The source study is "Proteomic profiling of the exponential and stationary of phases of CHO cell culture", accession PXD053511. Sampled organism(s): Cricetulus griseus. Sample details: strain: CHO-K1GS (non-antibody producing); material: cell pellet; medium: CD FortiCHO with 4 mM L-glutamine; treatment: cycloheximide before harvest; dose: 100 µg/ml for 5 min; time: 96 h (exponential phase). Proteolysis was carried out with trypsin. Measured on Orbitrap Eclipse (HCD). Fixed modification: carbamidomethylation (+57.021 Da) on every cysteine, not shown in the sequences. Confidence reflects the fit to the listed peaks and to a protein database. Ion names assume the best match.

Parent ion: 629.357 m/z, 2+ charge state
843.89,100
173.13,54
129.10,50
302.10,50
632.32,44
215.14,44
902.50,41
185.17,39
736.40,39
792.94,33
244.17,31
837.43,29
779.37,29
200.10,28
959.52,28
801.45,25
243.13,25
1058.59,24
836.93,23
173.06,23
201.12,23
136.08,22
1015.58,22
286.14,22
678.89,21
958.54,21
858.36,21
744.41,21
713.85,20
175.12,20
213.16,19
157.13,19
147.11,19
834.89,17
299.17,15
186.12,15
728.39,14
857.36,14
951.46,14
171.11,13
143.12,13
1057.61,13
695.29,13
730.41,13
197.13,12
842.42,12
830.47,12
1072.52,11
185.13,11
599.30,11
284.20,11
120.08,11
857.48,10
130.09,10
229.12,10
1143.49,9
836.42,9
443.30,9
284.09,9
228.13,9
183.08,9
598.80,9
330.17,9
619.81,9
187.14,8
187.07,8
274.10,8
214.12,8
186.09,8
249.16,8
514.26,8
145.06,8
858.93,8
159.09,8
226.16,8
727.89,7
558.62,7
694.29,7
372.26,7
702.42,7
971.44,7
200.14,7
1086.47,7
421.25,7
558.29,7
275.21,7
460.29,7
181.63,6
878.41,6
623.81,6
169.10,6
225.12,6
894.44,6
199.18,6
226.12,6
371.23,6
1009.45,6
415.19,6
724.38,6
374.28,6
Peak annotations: 129.10 is y1-H2O | 130.09 is y1-NH3 | 147.11 is y1 | 215.14 is a2 | 225.12 is b2-H2O | 243.13 is b2 | 730.41 is y6 | 801.45 is y7 | 902.50 is y8 | 1015.58 is y9
Proposed peptides:
1. EIITAQDNIIK, 90%
Modified residues: none; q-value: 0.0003; Source protein: Structural maintenance of chromosomes protein (Smc2, A0A9J7JAN7); Position in protein: 880-890; Observed mass: 1256.699 Da; Order not shown by the fragments: E1-I2, Q6-I10
Probable co-eluting peptide: AQVEQELTALR (2+), giving 175.12 is y1 | 200.10 is b2 | 299.17 is b3 | 460.29 is y4 | 702.42 is y6 | 830.47 is y7 | 959.52 is y8 | 1058.59 is y9